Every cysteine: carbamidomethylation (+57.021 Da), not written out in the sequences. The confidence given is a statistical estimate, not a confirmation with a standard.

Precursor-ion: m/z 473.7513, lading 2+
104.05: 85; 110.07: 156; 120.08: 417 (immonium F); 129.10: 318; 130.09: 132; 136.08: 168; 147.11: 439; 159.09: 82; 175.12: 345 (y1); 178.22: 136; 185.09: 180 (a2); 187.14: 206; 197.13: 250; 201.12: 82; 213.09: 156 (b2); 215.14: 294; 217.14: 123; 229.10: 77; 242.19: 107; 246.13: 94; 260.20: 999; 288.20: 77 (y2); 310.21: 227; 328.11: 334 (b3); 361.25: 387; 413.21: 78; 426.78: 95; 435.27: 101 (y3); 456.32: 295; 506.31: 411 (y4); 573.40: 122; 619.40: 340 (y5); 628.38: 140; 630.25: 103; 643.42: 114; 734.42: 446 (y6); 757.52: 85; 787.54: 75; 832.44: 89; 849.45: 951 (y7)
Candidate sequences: {"PDDLAFLR": 0.99}
Calculated mass: 945.4920 Da; Precursor mass error: -4.2 ppm; Explained intensity: 40%; Taxon: Homo sapiens; Neutral mass: 945.488 Da; Cleavage: one end was not made by the enzyme

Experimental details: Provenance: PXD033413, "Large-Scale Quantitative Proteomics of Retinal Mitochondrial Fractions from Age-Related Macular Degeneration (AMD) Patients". Organism(s): Homo sapiens. Experimental condition: material: retinal pigment epithelium, organelle-enriched fraction; clinical group: early AMD (Minnesota Grading System stage 2). The proteins had been digested by trypsin. Instrument of acquisition: Orbitrap Fusion Lumos.